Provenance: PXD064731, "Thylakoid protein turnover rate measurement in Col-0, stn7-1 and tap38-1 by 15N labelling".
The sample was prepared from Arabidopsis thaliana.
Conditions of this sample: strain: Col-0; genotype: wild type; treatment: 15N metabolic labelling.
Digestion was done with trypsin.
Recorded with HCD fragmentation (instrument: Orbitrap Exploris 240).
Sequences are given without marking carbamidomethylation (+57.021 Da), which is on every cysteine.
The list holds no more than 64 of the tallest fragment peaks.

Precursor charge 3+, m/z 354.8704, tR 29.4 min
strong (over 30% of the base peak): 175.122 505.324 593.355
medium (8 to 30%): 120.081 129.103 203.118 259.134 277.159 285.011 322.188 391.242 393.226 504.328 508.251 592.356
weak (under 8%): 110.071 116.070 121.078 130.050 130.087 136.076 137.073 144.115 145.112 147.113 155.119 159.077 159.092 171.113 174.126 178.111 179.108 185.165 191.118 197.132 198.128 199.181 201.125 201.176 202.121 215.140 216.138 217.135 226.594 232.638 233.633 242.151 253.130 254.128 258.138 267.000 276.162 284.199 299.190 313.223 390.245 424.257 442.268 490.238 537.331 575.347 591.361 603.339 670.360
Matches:
1. KLAELDAFR, high
PTMs: none
Theoretical neutral mass: 1061.5869 Da
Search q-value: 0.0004
Observed mass: 1061.589 Da
Labelled peaks: y1 = 175.122, imm. F = 120.081, y4 = 508.251, y3 = 393.226, y2 = 322.188, b4 = 442.268, y4-H2O = 490.238, b3 = 313.223, b4-H2O = 424.257, b5-H2O = 537.331